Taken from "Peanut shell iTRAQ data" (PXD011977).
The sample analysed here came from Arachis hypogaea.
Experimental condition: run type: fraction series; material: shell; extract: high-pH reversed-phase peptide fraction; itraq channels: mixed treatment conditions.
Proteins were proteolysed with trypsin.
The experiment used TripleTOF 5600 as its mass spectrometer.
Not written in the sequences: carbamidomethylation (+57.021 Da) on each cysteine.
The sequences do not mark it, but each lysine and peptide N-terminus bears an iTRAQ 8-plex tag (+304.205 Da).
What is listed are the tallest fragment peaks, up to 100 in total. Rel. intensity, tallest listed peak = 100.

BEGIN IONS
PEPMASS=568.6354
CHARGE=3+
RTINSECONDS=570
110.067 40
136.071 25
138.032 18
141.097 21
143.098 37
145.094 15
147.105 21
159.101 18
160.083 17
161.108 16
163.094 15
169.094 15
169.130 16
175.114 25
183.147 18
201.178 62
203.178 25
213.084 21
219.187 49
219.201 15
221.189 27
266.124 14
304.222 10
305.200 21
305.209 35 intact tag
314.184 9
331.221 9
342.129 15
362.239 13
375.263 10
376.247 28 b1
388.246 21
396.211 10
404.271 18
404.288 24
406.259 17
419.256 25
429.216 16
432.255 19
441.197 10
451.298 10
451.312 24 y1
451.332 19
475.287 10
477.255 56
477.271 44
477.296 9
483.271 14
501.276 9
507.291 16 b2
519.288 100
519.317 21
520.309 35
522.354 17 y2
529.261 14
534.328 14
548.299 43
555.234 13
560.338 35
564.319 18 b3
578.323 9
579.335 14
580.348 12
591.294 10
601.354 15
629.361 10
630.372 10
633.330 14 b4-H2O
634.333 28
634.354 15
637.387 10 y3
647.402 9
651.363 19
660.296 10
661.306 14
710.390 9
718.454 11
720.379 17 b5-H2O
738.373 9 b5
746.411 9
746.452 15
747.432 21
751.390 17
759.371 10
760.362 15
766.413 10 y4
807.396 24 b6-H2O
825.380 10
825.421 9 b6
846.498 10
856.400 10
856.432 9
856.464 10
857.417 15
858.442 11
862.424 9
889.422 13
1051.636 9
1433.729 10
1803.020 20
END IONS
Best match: AMGSSSIEDAK
Conf.: 90%
Mods: only the fixed ones
Molecular formula: C57[13C]14H122N18[15N]2O25S
Theoretical neutral mass: 1702.9021 Da
Mass error: -10.4 ppm
Explained intensity: 12%
Backbone bonds with an ion: 9 of 10
Neutral mass: 1702.884 Da
Order not fixed by the main ion series: none